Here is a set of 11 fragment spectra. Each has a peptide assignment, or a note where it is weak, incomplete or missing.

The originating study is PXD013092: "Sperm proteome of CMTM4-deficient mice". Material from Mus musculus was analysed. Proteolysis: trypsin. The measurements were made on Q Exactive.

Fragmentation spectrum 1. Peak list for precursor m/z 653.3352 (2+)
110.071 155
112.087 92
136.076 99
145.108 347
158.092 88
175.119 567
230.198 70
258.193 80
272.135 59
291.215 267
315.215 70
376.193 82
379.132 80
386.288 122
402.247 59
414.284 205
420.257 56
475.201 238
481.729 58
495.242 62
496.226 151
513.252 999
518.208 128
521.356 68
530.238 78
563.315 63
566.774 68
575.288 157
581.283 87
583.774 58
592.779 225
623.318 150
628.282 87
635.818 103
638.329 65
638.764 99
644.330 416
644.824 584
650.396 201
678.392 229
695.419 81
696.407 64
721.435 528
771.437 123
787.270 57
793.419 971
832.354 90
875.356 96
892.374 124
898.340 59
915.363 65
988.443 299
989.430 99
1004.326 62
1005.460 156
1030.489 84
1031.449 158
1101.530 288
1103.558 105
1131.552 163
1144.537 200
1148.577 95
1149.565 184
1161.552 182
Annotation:
y1	175.12
y3	376.19
y4	513.25
y5	628.28
b1	258.19
b2	315.22
b3	414.28
b5	678.39
b6	793.42
b9	1131.55
y1-NH3	158.09
y2-NH3	272.14
y4-H2O	495.24
y7-NH3	875.36
y9-NH3	1031.45
a1	230.20
a3	386.29
a5	650.40
a9	1103.56
parent-H2O++	644.33
parent-NH3++	644.82
imm(H)	110.07
imm(R-NH3)	112.09
cleaved tag	145.11
Rank 1: [+144.1021]-LGVIEDHSNR with a sodium ion in place of a proton (+21.982 Da) (unlocalised), high, 90%

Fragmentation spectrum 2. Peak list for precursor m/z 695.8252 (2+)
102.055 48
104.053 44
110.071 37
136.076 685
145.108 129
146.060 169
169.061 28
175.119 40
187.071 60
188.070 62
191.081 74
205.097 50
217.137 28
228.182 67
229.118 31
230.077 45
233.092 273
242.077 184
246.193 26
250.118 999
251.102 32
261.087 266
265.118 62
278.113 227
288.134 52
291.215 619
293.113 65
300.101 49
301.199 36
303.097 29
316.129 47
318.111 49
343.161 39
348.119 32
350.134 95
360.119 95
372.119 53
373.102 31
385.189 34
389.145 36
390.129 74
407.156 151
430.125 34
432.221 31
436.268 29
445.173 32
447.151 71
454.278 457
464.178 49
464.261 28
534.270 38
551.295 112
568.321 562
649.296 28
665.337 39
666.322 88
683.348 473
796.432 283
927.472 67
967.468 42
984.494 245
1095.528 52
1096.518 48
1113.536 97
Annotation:
y1	291.22
y2	454.28
y3	568.32
y4	683.35
y5	796.43
y6	927.47
y7	984.49
y8	1113.54
b2	278.11
b3	407.16
b4	464.18
y2-H2O	436.27
y3-NH3	551.30
y4-H2O	665.34
y4-NH3	666.32
y7-NH3	967.47
y8-H2O	1095.53
y8-NH3	1096.52
b2-NH3	261.09
b3-H2O	389.15
b3-NH3	390.13
b4-NH3	447.15
a2	250.12
internal EG-H2O	169.06
internal EG	187.07
internal ID	229.12
internal DN	230.08
internal YE-CO	265.12
internal YE	293.11
internal EGM-H2O	300.10
internal EGM	318.11
internal IDN	343.16
internal YEG	350.13
imm(E)	102.06
imm(M)	104.05
imm(Y)	136.08
cleaved tag	145.11
Rank 1: NYEGMIDNYK[+144.1021], very high, 99%
PTMs: an iTRAQ 4-plex tag on K10
Precursor error: +0.1 ppm
Intensity explained: 80%
Bond coverage: 8 of 9
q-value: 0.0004
Order not shown by the fragments: N1-Y2

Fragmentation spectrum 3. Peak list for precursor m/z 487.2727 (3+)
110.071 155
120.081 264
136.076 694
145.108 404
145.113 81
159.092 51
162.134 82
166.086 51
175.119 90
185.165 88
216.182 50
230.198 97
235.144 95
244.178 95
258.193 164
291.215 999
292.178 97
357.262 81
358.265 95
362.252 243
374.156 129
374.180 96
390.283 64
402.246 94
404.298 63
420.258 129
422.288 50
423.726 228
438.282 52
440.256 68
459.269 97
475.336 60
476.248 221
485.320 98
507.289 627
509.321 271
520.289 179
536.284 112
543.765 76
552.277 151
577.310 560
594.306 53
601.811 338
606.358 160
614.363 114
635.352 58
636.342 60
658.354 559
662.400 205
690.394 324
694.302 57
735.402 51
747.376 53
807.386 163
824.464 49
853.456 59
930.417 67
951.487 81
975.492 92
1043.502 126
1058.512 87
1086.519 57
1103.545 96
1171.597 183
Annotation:
y1	291.22
y2	362.25
y3	509.32
y5	747.38
y6++	423.73
y7	975.49
y8	1103.55
y8++	552.28
y9++	601.81
b1	258.19
b2	357.26
b3	485.32
b4	614.36
b7	951.49
y8-NH3	1086.52
y8-NH3++	543.77
a1	230.20
imm(F)	120.08
cleaved tag	145.11
Rank 1: [+144.1021]-LVQEVTDFAK[+144.1021] plus a sodium ion in place of a proton (+21.982 Da), site not determined, high, 90%

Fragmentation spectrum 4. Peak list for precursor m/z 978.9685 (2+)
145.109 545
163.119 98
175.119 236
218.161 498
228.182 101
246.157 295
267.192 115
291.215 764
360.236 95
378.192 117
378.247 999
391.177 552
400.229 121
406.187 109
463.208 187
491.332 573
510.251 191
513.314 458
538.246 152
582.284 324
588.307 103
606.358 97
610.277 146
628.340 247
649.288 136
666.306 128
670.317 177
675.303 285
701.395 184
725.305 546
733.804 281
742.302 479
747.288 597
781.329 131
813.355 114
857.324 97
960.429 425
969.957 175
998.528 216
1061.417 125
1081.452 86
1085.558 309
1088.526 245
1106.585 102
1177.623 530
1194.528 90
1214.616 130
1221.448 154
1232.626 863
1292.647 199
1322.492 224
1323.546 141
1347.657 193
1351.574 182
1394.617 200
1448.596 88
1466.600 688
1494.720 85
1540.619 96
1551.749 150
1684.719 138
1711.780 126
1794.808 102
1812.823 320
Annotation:
y1	291.22
y2	378.25
y3	491.33
y4	606.36
y8	998.53
y9	1085.56
y10	1232.63
y11	1347.66
y12	1494.72
y13	1551.75
y14	1711.78
b1	246.16
b2	406.19
b3	463.21
b4	610.28
b5	725.31
b11	1351.57
b12	1466.60
y2-H2O	360.24
y10-H2O	1214.62
b12-H2O	1448.60
a1	218.16
a2	378.19
a4	582.28
parent-H2O++	969.96
cleaved tag	145.11
Rank 1: [+144.1021]-TC[+57.0215]GFDFSGALEDISK[+144.1021] with a sodium ion in place of a proton (+21.982 Da) (unlocalised), high, 90%

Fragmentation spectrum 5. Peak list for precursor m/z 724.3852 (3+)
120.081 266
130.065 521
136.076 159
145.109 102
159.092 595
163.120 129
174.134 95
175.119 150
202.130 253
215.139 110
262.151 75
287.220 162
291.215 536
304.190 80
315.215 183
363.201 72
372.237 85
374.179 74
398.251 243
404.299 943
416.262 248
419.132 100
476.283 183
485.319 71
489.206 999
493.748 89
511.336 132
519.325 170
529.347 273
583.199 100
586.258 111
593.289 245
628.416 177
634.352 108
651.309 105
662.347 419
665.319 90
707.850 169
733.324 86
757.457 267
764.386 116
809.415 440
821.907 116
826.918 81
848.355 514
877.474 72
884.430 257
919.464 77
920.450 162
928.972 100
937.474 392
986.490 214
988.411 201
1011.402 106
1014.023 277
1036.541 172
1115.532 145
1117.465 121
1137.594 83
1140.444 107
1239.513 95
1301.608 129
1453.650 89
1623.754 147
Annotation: none
Rank 1: none found

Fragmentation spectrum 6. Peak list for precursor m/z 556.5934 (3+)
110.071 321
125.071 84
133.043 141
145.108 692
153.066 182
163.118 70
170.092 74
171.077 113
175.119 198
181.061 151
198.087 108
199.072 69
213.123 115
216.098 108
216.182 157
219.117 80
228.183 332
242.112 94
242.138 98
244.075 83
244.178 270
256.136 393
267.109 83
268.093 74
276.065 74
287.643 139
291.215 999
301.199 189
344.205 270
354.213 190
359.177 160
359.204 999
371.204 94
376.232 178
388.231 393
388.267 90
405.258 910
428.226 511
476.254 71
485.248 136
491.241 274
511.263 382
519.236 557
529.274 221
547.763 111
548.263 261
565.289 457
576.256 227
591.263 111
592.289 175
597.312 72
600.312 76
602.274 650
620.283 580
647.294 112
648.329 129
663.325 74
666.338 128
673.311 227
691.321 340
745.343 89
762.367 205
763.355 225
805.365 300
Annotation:
y1	291.22
y2	405.26
y3	565.29
y4	648.33
y5	762.37
b1	244.18
b2	359.20
b3	519.24
b4	620.28
b5	691.32
b6	805.37
y2-NH3	388.23
y3-NH3	548.26
y5-NH3	745.34
b4-H2O	602.27
b5-H2O	673.31
a1	216.18
a3	491.24
a4	592.29
a5	663.33
internal NT[-18.0106]-CO	170.09
internal NT[-18.0106]	198.09
internal NT	216.10
internal T[-18.0106]C[+57.0215]	244.08
internal DC[+57.0215]	276.07
imm(C(cam))	133.04
cleaved tag	145.11
Rank 1: [+144.1021]-VDC[+57.0215]TANTNT[-18.0106]C[+57.0215]NK[+144.1021], moderate, 70%; else [+144.1021]-VDC[+57.0215]TANT[-18.0106]NTC[+57.0215]NK[+144.1021], very low, 15%

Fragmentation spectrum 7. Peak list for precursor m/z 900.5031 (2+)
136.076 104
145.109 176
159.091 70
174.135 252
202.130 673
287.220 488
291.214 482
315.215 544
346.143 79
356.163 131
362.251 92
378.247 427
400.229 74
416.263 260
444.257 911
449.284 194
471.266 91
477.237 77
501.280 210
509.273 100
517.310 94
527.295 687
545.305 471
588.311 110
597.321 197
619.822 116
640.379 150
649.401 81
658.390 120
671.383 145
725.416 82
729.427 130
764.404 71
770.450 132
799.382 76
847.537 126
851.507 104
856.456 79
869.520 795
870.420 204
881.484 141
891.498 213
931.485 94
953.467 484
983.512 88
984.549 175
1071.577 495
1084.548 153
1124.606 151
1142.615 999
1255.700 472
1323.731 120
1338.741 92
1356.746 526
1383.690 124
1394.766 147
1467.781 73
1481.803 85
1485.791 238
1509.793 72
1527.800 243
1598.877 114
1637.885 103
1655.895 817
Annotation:
y1	291.21
y2	378.25
y3	449.28
y5	649.40
y7	847.54
y8	984.55
y9	1071.58
y10	1142.62
y11	1255.70
y12	1356.75
y13	1485.79
y14	1598.88
b1	202.13
b2	315.22
b3	444.26
b4	545.31
b5	658.39
b6	729.43
b8	953.47
b14	1509.79
y10-H2O	1124.61
y12-H2O	1338.74
y13-H2O	1467.78
b4-H2O	527.30
b5-H2O	640.38
a1	174.14
a2	287.22
a3	416.26
a4	517.31
a14	1481.80
parent-H2O++	891.50
cleaved tag	145.11
Rank 1: [+144.1021]-GLETIASDVVSLASK[+144.1021] with a sodium ion in place of a proton (+21.982 Da) (unlocalised), high, 90%

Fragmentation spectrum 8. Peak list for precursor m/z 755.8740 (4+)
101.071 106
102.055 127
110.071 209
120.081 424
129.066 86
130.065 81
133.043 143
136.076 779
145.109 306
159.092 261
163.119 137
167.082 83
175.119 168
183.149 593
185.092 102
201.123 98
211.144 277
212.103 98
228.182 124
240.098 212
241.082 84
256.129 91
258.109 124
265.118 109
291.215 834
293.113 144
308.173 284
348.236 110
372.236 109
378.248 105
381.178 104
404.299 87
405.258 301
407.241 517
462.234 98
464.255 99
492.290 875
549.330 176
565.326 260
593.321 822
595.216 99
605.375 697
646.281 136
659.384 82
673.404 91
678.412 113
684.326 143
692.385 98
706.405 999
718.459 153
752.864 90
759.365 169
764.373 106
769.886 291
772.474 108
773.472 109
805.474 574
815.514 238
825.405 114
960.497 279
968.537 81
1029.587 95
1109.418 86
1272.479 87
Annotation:
y1	291.22
y2	405.26
y3	492.29
y4	605.38
y5	718.46
y6	815.51
y12++	769.89
b1	308.17
b2	407.24
b3	593.32
b4	706.41
b5	805.47
b6	968.54
y13-NH3++	825.41
a3	565.33
a4	678.41
internal PL-CO	183.15
internal LS	201.12
internal PL	211.14
internal EQ-H2O	240.10
internal EQ	258.11
internal YE-CO	265.12
internal YE	293.11
internal PLSC[+57.0215]D[+21.9819]	595.22
imm(Q)	101.07
imm(E)	102.06
imm(C(cam))	133.04
imm(Y)	136.08
imm(W)	159.09
cleaved tag	145.11
Rank 1: [+144.1021]-YVWLVYEQEQPLSC[+57.0215]DEPILSNK[+144.1021] with a sodium ion in place of a proton (+21.982 Da) (unlocalised), high, 90%

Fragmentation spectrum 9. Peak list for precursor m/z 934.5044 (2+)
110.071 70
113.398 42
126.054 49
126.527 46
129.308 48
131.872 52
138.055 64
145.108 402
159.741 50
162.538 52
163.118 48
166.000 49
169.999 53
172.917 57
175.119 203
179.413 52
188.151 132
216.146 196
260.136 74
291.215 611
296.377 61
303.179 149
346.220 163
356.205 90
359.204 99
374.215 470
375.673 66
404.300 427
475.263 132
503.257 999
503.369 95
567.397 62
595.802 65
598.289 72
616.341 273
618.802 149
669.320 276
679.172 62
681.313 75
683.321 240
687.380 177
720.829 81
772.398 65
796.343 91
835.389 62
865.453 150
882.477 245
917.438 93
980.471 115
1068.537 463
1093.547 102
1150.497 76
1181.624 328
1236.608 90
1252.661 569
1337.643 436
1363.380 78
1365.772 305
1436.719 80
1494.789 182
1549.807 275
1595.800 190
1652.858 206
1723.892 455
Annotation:
y1	291.22
y2	404.30
y3	503.37
y6	882.48
y8	1068.54
y9	1181.62
y10	1252.66
y12	1494.79
y14	1652.86
b1	216.15
b2	303.18
b3	374.22
b4	503.26
b5	616.34
b6	687.38
y6-NH3	865.45
b3-H2O	356.21
a1	188.15
a3	346.22
a4	475.26
cleaved tag	145.11
Rank 1: [+144.1021]-ASAELALGENNEVLK[+144.1021] plus a sodium ion in place of a proton (+21.982 Da), site not determined, high, 90%

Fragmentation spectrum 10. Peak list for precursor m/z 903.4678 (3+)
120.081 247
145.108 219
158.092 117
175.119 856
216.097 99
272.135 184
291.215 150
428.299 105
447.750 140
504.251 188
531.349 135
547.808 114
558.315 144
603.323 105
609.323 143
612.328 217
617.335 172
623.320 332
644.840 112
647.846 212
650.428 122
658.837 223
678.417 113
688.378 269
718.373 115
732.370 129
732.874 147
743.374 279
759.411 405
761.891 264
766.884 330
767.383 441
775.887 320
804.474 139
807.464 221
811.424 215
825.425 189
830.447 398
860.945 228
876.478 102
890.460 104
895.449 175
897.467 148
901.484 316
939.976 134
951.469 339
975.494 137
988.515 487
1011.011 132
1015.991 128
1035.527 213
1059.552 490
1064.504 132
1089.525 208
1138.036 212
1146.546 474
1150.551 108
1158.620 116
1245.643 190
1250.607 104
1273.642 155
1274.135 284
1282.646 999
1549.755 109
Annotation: none
Rank 1: no peptide assigned

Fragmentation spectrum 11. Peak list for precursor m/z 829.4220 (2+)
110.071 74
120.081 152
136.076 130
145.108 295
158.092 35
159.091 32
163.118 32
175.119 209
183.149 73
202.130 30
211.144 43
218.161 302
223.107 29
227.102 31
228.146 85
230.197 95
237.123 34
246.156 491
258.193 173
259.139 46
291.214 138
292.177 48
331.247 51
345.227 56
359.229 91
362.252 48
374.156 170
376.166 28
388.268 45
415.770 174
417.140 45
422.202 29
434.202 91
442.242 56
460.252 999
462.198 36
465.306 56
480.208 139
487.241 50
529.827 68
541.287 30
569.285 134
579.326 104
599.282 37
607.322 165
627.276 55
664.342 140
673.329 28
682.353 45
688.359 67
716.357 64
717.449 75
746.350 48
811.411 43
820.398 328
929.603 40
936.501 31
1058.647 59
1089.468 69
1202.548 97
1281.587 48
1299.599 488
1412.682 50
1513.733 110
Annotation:
y1	175.12
y5	673.33
y6	820.40
y9	1089.47
y10	1202.55
y11	1299.60
y12	1412.68
b1	246.16
y1-NH3	158.09
y2-NH3	259.14
y3-NH3	422.20
y11-H2O	1281.59
a1	218.16
a2	331.25
internal DGD[-18.0106]F	417.14
internal PIDGD[-18.0106]	480.21
internal PIDGD[-18.0106]F	627.28
imm(F)	120.08
imm(Y)	136.08
cleaved tag	145.11
Rank 1: [+144.1021]-TIPIDGD[-18.0106]FFSYTR, low, 45%; else [+144.1021]-TIPID[-18.0106]GDFFSYTR, low, 45%